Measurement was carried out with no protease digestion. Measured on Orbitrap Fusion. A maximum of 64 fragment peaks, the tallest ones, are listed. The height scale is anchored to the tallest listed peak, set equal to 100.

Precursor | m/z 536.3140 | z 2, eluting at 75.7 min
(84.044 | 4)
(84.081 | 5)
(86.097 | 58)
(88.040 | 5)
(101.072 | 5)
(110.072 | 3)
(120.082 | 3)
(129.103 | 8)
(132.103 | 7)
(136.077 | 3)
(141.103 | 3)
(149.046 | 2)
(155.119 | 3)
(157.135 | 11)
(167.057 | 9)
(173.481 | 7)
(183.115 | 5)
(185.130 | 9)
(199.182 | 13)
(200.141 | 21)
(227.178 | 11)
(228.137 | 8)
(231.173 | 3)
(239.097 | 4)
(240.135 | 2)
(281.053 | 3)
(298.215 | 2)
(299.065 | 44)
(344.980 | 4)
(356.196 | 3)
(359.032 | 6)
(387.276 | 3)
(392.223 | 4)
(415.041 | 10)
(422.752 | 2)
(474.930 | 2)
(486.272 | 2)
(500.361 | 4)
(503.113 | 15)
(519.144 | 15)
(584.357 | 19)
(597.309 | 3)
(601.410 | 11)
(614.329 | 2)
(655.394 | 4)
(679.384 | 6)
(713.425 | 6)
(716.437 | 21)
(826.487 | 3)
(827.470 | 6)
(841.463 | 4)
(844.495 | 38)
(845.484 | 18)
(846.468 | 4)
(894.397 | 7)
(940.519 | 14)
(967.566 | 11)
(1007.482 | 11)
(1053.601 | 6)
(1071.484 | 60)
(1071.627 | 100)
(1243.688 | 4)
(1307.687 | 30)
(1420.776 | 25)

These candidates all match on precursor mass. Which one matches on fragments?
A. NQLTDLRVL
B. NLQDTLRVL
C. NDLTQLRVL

NLQDTLRVL, labeled B.

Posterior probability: 99%
What each peak is: y(1)+ (132.103); y(2)+ (231.173); y(3)+ (387.276); y(4)+ (500.361); y(5)+ (601.410); y(6)+ (716.437); y(7)+ (844.495); y(7)++ (422.752); b(2)+ (228.137); b(3)+ (356.196); b(7)+ (841.463); y(7)-H2O+ (826.487); y(7)-NH3+ (827.470); a(2)+ (200.141); precursor+ (1071.627); int DTLR (486.272); Q-NH3 immonium (84.044); L/I immonium (86.097); D immonium (88.040); Q immonium (101.072)